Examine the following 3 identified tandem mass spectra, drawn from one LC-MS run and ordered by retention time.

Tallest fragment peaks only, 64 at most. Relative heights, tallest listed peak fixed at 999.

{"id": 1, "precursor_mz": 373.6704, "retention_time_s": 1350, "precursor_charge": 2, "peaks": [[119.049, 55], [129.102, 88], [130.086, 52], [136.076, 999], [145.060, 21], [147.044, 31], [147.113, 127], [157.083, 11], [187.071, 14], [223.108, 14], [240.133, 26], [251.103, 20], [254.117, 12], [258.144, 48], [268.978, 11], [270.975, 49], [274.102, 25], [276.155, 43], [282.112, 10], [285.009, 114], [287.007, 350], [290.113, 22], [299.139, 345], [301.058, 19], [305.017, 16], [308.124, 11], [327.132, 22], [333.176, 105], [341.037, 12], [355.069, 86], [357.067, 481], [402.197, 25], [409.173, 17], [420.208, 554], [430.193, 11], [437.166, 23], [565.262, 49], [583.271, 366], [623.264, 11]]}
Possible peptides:
1) YYSGEK (firm)
Precursor neutral mass: 745.326 Da
Peak annotations:
136.08,Imm-Y
420.21,y_4
583.27,y_5
299.14,a_2
147.11,y_1
333.18,y_3
129.10,y_1-H2O
130.09,y_1-NH3
565.26,y_5-H2O
258.14,y_2-H2O
276.16,y_2
402.20,y_4-H2O
274.10,SGE internal
437.17,YSGE internal
290.11,YSG-H2O internal
327.13,b_2
145.06,SG internal
251.10,YS internal
223.11,YS-CO internal
187.07,GE internal
308.12,YSG internal

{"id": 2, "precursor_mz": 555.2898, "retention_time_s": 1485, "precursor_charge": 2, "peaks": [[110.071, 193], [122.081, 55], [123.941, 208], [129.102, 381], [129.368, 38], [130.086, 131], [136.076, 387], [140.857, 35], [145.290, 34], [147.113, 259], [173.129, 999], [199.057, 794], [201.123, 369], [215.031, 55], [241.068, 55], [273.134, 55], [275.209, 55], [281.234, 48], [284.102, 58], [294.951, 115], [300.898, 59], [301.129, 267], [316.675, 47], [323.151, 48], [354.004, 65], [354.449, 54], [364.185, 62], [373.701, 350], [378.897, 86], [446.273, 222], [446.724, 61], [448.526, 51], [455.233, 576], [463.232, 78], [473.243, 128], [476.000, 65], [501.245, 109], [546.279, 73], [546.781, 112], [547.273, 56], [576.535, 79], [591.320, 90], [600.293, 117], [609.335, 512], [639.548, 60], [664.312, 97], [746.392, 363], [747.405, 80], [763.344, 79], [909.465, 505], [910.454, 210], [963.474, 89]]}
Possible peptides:
1) SIYHYGNKK (firm)
Precursor neutral mass: 1108.565 Da
Peak annotations:
173.13,a_2
455.23,y_7++
609.34,y_5
909.47,y_7
136.08,Imm-Y
129.10,y_1-H2O
201.12,b_2
746.39,y_6
373.70,y_6++
301.13,YH internal
147.11,y_1
446.27,y_4
110.07,Imm-H
130.09,y_1-NH3
546.78,p-NH3++
501.25,b_4
664.31,b_5
963.47,b_8
463.23,YGNK internal
546.28,p-H2O++
364.19,b_3
446.72,y_7-NH3++
273.13,YH-CO internal
275.21,y_2

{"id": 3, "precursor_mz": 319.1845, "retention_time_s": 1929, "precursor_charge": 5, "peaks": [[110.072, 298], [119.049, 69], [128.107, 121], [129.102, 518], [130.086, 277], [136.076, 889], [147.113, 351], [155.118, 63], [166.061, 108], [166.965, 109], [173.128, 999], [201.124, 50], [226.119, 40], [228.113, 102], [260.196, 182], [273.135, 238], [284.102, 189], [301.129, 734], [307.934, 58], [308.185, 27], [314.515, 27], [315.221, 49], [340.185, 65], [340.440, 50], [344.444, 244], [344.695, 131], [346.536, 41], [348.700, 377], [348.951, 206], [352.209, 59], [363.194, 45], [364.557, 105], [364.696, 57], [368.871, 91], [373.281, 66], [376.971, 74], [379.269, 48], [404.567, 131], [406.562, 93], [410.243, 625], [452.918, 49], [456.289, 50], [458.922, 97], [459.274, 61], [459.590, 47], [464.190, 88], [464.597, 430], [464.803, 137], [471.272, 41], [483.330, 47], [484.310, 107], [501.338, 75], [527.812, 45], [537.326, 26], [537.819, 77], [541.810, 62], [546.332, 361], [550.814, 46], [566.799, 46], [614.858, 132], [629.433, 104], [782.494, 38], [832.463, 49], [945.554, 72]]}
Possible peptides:
1) SIYHYGNKKQLLK (firm)
Precursor neutral mass: 1590.886 Da
Peak annotations:
173.13,a_2
136.08,Imm-Y
301.13,YH internal
410.24,y_10+++
129.10,y_1-H2O
464.60,y_11+++
546.33,y_9++
147.11,y_1
110.07,Imm-H
130.09,y_1-NH3
273.14,YH-CO internal
260.20,y_2
464.80,y_8++
614.86,y_10++
484.31,y_4-NH3
364.56,y_9+++
629.43,y_5
464.19,YHY internal
537.82,y_9-NH3++
501.34,y_4
373.28,y_3
201.12,b_2
456.29,y_8-NH3++
315.22,y_5++
379.27,y_6++
483.33,y_4-H2O

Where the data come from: Derived from Homo sapiens. Digestion protease: trypsin. Which fragmentation method? HCD.